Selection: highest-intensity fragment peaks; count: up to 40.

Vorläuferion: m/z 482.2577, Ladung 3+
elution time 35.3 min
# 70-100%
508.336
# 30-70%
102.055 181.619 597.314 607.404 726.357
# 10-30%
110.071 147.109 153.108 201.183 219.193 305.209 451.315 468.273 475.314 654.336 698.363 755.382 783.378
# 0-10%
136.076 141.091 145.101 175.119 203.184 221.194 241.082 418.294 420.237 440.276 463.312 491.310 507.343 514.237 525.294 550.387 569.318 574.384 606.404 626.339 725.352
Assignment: (itraq8)-LGVIEDHSN(deam)R - doubtful, 25%
Precursor neutral mass: 1443.751 Da
Assigned peaks:
175.119,y1 +R
514.237,y4 +HSN(deam)
418.294,b1 +(itraq8)-L
475.314,b2 +G
574.384,b3 +V
569.318,b8-H2O^2+
102.055,E immonium
110.071,H immonium
305.209,whole tag

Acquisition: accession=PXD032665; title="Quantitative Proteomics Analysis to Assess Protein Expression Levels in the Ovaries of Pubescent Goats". Organism(s): Capra hircus. The sample: strain: Anhui white goat; material: ovary; itraq mix: prepubertal and pubertal ovaries. Proteolysis: trypsin. Acquisition instrument: Q Exactive HF.